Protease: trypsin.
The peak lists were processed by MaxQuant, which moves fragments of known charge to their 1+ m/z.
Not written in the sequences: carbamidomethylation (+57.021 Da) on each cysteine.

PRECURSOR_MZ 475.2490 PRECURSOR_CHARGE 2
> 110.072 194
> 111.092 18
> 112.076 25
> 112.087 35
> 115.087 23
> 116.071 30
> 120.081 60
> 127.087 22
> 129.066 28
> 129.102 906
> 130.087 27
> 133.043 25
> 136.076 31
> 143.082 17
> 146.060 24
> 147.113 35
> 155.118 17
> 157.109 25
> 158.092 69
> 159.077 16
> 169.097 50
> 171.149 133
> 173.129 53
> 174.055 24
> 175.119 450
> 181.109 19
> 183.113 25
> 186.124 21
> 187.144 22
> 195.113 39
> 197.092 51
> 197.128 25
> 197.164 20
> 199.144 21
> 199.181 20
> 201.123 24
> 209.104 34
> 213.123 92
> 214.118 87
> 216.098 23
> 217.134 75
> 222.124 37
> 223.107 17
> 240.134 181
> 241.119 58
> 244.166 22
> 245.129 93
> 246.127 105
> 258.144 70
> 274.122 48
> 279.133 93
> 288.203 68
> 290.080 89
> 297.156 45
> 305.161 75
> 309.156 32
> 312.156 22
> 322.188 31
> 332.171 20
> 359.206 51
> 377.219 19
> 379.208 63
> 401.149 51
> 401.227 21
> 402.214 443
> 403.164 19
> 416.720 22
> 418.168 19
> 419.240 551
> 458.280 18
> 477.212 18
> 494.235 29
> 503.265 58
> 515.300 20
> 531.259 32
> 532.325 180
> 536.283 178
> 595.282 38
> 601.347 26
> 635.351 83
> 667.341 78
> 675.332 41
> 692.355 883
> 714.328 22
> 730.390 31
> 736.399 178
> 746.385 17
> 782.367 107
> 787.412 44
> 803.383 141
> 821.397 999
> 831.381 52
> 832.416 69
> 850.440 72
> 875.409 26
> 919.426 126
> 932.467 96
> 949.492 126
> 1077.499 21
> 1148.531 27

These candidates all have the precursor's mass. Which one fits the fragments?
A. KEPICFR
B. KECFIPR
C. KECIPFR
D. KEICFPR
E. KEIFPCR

Answer: C
A count of matched b and y ions gives 5 for A, 6 for B, 8 for C, 6 for D and 4 for E.

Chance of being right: 0.99
Identified fragments: 112.087 imm R-NH3, 120.081 imm F, 133.043 imm C(cam), 157.109 y1-H2O, 158.092 y1-NH3, 175.119 y1, 217.134 internal PF-CO, 240.134 b2-H2O, 241.119 b2-NH3, 245.129 internal PF, 246.127 internal CI-CO, 258.144 b2, 274.122 internal CI, 290.080 internal EC, 305.161 y2-NH3, 322.188 y2, 401.149 b3-NH3, 401.227 y3-H2O, 402.214 y3-NH3, 403.164 internal ECI, 419.240 y3, 503.265 a4, 515.300 y4-NH3, 531.259 b4, 532.325 y4, 675.332 y5-NH3, 692.355 y5, 803.383 y6-H2O, 821.397 y6, 949.492 p